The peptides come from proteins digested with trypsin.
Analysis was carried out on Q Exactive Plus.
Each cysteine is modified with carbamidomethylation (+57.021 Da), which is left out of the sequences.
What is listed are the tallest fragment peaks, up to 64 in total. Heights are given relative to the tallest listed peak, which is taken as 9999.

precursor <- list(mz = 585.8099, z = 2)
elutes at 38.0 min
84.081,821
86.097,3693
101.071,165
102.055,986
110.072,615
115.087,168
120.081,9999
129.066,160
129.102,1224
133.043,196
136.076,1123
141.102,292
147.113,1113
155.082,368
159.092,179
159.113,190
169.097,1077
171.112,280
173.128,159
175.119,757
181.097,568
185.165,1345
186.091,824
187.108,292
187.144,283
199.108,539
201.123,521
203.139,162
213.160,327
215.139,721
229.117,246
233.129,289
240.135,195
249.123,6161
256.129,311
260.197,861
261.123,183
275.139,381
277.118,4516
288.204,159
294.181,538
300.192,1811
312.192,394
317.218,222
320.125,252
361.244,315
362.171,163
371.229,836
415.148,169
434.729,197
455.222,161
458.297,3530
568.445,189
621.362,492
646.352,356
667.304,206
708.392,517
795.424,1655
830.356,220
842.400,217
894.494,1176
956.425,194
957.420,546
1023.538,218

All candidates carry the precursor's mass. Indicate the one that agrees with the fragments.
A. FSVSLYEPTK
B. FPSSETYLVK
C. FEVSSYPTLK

Result: C, FEVSSYPTLK.

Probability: 0.90
What each peak is: {"147.11": "y1", "260.20": "y2", "361.24": "y3", "458.30": "y4", "621.36": "y5", "708.39": "y6", "795.42": "y7", "894.49": "y8", "1023.54": "y9", "277.12": "b2", "129.10": "y1-H2O", "249.12": "a2", "159.11": "internal VS-CO", "169.10": "internal VS-H2O", "171.11": "internal PT-CO", "181.10": "internal PT-H2O", "187.11": "internal VS", "187.14": "internal TL-CO", "199.11": "internal PT", "201.12": "internal EV-CO", "215.14": "internal TL", "229.12": "internal EV", "233.13": "internal YP-CO", "261.12": "internal YP", "294.18": "internal PTL-H2O", "312.19": "internal PTL", "362.17": "internal YPT", "84.08": "imm K-NH3", "86.10": "imm L/I", "102.06": "imm E", "120.08": "imm F", "136.08": "imm Y"}